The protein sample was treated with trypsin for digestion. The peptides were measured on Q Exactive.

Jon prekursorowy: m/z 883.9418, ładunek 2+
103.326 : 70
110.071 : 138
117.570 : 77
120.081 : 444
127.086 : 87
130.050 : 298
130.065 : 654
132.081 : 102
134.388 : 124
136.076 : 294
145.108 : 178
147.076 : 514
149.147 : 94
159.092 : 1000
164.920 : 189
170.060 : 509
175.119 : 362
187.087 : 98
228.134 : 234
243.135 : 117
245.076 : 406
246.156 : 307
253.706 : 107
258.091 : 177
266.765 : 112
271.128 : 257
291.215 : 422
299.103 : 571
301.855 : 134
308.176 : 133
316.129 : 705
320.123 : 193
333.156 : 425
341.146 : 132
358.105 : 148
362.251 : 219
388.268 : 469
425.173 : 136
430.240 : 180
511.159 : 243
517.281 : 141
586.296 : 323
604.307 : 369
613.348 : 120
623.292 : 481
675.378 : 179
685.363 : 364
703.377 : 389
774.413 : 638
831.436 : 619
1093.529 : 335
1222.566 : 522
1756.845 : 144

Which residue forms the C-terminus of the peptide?
It is glutamine (Q).

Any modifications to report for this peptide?
Yes, specifically an iTRAQ 4-plex tag on the N-terminus.

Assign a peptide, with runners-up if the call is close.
{"[iTRAQ4plex]-TPSSSVAGFDELVWQ": 0.99}

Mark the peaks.
F immonium = 120.081, y1-NH3 = 130.050, tag ion = 145.108, y1 = 147.076, W immonium = 159.092, internal VAG = 228.134, internal EL = 243.135, internal DE = 245.076, b1 = 246.156, y2-NH3 = 316.129, internal GFD = 320.123, y2 = 333.156, b3 = 430.240, b4 = 517.281, b5-H2O = 586.296, b5 = 604.307, a6 = 675.378, b6-H2O = 685.363, b6 = 703.377, b7 = 774.413, b8 = 831.436, b10 = 1093.529, b11 = 1222.566